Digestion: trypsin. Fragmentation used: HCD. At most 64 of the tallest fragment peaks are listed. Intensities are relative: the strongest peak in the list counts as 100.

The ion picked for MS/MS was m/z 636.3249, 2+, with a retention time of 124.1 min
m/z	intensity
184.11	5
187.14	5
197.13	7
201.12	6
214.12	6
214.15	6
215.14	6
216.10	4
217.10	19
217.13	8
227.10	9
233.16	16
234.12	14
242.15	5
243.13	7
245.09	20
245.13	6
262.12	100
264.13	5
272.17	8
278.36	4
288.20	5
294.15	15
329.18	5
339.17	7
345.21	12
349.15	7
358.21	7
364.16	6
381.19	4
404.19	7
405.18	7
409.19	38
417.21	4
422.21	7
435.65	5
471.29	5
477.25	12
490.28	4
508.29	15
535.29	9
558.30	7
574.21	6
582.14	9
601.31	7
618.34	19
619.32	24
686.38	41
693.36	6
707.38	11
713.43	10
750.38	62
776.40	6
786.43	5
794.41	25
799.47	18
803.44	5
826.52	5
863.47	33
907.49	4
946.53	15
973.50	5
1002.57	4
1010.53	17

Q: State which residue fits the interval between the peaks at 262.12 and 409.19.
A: Delta = 147.07; match: phenylalanine (F) (residue mass 147.07).

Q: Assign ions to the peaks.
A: y2 294.15; y3 422.21; y4 535.29; y6 693.36; y7 750.38; y8 863.47; y9 1010.53; b2 262.12; b3 409.19; y3-CH4SO 358.21; y3-H2O 404.19; y3-NH3 405.18; y4-CH4SO 471.29; y7-CH4SO 686.38; y8-CH4SO 799.47; b2-NH3 245.09; a2 234.12; a3 381.19; int. LQ-CO 214.15; int. GSA 216.10; int. LQ 242.15; int. IGSA 329.18

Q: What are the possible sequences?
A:
* FNFIGSALQM[Oxidation]K (confident, 99%)